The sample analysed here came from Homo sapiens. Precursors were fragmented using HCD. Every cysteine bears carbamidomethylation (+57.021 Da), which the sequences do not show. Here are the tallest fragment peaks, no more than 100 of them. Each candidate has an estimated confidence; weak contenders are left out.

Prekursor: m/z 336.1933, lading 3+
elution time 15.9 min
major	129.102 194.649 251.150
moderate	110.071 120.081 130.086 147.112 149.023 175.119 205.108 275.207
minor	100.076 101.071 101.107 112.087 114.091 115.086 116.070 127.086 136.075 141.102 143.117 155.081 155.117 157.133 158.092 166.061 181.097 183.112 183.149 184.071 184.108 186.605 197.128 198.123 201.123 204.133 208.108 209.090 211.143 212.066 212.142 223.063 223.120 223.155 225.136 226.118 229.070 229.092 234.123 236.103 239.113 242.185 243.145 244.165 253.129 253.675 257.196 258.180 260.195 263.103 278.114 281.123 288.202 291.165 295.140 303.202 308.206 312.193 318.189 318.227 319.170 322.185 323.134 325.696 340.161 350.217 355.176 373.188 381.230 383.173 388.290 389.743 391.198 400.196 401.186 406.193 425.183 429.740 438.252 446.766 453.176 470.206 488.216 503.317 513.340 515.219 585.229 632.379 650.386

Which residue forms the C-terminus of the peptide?
K, lysine.

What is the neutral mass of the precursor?
From (m/z − 1.00728) × 3 we get 1005.558 Da.

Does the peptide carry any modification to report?
The answer is no.

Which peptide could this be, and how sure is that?
NNKFDLKK
ID confidence: 99%
Other possibilities: none close

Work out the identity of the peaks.
y1 at 147.112; y2 at 275.207; y3 at 388.290; y3++ at 194.649; y4 at 503.317; y5 at 650.386; y5++ at 325.696; y6++ at 389.743; y7++ at 446.766; b2 at 229.092; y1-H2O at 129.102; y1-NH3 at 130.086; y2-H2O at 257.196; y2-NH3 at 258.180; y5-H2O at 632.379; y6-NH3++ at 381.230; y7-NH3++ at 438.252; b2-NH3 at 212.066; b3-NH3 at 340.161; internal-KFD at 391.198; K immonium at 101.107; F immonium at 120.081